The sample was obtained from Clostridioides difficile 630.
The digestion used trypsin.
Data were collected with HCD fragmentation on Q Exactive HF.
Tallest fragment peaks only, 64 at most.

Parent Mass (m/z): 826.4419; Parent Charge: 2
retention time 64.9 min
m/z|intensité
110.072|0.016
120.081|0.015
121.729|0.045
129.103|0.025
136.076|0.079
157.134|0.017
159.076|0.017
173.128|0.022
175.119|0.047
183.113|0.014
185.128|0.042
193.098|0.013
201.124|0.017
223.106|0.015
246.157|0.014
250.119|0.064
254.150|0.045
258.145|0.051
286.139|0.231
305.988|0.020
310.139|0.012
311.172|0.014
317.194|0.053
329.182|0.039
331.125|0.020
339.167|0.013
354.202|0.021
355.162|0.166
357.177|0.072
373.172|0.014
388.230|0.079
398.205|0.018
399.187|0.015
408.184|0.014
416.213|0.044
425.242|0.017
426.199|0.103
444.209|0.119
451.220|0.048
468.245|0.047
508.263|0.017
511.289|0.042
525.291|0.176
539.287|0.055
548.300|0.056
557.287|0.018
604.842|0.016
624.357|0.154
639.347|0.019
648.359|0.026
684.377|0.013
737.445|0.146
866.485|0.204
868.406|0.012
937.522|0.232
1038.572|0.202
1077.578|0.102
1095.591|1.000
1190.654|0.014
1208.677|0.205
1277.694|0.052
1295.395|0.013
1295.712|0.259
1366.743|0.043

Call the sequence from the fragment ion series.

The 2+ precursor at m/z 826.4419 corresponds to a neutral mass of 1650.869 Da.

We read the y series from the C-terminus, starting from water plus a proton (19.018):
y1 175.119: +156.101 = R
y2 246.157: +71.038 = A
y3 317.194: +71.037 = A
y4 388.230: +71.036 = A
y5 525.291: +137.061 = H
y6 624.357: +99.066 = V
y7 737.445: +113.088 = L/I
y8 866.485: +129.040 = E
y9 937.522: +71.037 = A
y10 1038.572: +101.050 = T
y11 1095.591: +57.019 = G
y12 1208.677: +113.086 = L/I
y13 1295.712: +87.035 = S
y14 1366.743: +71.031 = A
Spacing between the final y ion and MH+: 285.13 = tentatively E + R, or V + W, order unknown

b series (read from the N-terminus; start 1.007, a proton):
b 286.139: +285.132 = tentatively E + R, or V + W, order unknown
b 357.177: +71.038 = A
b 444.209: +87.032 = S

From these steps alone: <gap 285.132>ASLGTAELVHAAAR. Each L may be isoleucine.

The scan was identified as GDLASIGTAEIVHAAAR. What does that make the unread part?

Gap 285.132 -> GDL (285.132)
The whole peptide comes to 1650.869 Da, against 1650.869 measured.

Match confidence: near certain, 99%
Peak identities:
- 110.072: immonium H
- 157.134: int(LA-CO)
- 159.076: int(AS)
- 173.128: int(SI-CO)
- 175.119: y1
- 183.113: int(SI-H2O)
- 185.128: int(LA)
- 201.124: int(SI)
- 246.157: y2
- 258.145: a3
- 286.139: b3
- 317.194: y3
- 329.182: a4
- 339.167: b4-H2O
- 357.177: b4
- 388.230: y4
- 416.213: a5
- 426.199: b5-H2O
- 444.209: b5
- 508.263: y5-NH3
- 525.291: y5
- 539.287: b6-H2O
- 548.300: y11(2+)
- 604.842: y12(2+)
- 624.357: y6
- 639.347: y13-H2O(2+)
- 648.359: y13(2+)
- 737.445: y7
- 866.485: y8
- 937.522: y9
- 1038.572: y10
- 1077.578: y11-H2O
- 1095.591: y11
- 1208.677: y12
- 1277.694: y13-H2O
- 1295.712: y13
- 1366.743: y14